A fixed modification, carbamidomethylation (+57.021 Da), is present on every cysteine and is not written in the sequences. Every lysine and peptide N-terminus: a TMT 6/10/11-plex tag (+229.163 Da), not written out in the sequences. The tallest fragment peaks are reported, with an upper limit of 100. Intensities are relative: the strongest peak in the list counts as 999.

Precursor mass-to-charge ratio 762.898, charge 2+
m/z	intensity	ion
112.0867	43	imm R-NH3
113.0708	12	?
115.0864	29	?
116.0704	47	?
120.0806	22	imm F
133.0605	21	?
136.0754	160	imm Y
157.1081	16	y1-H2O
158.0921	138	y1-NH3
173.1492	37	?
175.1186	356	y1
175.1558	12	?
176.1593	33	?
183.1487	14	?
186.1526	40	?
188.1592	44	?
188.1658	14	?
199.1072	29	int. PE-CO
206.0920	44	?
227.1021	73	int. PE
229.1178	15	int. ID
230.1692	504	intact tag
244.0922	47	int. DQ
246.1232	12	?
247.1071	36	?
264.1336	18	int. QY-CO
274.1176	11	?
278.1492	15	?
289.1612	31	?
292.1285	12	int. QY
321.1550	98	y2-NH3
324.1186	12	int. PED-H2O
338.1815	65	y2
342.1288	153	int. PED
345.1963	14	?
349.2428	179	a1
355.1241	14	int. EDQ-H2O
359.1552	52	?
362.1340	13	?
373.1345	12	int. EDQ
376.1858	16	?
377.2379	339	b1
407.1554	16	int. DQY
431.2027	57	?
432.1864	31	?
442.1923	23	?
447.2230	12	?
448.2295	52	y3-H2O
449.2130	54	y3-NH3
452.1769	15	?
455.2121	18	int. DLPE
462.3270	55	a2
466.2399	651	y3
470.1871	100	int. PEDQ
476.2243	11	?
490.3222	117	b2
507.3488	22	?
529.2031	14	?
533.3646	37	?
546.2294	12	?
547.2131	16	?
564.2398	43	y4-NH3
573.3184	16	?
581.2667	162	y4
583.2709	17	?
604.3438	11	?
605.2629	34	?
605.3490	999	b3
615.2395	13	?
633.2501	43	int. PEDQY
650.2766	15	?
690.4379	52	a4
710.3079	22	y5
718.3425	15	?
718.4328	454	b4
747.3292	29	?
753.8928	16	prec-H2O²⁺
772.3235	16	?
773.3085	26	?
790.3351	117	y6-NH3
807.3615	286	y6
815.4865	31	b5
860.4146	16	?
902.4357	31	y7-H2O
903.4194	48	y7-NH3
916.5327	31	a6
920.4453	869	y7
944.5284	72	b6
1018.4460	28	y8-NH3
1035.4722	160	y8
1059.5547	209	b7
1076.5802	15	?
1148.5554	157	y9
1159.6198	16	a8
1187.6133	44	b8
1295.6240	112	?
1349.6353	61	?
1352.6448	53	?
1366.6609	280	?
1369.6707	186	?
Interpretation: FIDLPEDQYR (secure, 99%)
Molecular formula: C67[13C]4H106N15[15N]O21 | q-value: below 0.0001 | Stretches of unproven order: none

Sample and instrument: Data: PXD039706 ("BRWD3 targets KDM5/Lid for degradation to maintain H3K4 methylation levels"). Source organism: Drosophila melanogaster. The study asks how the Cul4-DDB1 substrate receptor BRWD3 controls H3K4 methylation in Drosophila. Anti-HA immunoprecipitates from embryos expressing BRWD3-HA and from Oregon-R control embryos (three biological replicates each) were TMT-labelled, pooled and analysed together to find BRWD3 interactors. Sample conditions: material: embryos; time: 18-24 h after egg laying; extract: anti-HA immunoprecipitation; mixed conditions: BRWD3-HA IP and Oregon-R control IP, 3 replicates each. Proteolysis was carried out with trypsin. Measured on Orbitrap Fusion (HCD).